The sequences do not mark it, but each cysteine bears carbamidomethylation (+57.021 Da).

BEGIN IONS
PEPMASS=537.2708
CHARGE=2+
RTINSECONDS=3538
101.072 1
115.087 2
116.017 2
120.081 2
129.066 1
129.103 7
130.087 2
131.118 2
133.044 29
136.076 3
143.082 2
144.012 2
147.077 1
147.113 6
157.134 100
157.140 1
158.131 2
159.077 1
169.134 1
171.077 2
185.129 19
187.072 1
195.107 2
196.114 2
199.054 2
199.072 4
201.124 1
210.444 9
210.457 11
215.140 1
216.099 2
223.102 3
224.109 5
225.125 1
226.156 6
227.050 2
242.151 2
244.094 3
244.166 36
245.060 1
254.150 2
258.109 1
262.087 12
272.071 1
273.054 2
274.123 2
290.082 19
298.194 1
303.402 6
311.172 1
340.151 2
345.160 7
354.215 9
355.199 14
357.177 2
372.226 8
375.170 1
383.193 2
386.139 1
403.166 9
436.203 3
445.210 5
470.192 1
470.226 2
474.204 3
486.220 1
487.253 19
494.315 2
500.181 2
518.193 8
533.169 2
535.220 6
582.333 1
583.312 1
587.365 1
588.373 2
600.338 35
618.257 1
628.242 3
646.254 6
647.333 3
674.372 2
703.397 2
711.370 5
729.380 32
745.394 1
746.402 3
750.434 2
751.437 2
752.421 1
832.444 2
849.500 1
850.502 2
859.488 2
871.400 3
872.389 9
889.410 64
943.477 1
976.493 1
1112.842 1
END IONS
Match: AICEIDQPK
Estimated probability: 99%
Next best: nothing close
Formula: C45H76N12O16S
Calculated mass: 1072.5223 Da
Precursor mass error: +4.4 ppm
Peptide ends: one end was not made by the enzyme
Order not shown by the fragments: A1-I2
Marked peaks: a2 157.134, y7 889.410, y2 244.166, y5 600.338, y6 729.380, C(cam) immonium 133.044, y4 487.253, internal CE 290.082, b2 185.129, y3-NH3 355.199, internal CE-CO 262.087, internal ICE 403.166, y3-H2O 354.215, y7-NH3 872.389, y3 372.226, internal CEID 518.193, b3 345.160, y1-H2O 129.103, y2-H2O 226.156, y1 147.113, y6-H2O 711.370, y7 2+ 445.210, y7-H2O 2+ 436.203, b4 474.204, y7-H2O 871.400, internal DQ 244.094, internal IDQ 357.177, y1-NH3 130.087, internal DQ-CO 216.099, y4-NH3 470.226, internal IC 274.123, Q immonium 101.072, internal CE-H2O 272.071, internal EIDQ 486.220, y5-NH3 583.312

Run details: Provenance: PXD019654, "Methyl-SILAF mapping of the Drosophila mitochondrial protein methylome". This sample is of Drosophila melanogaster origin. Protease used: trypsin. Ions fragmented via HCD.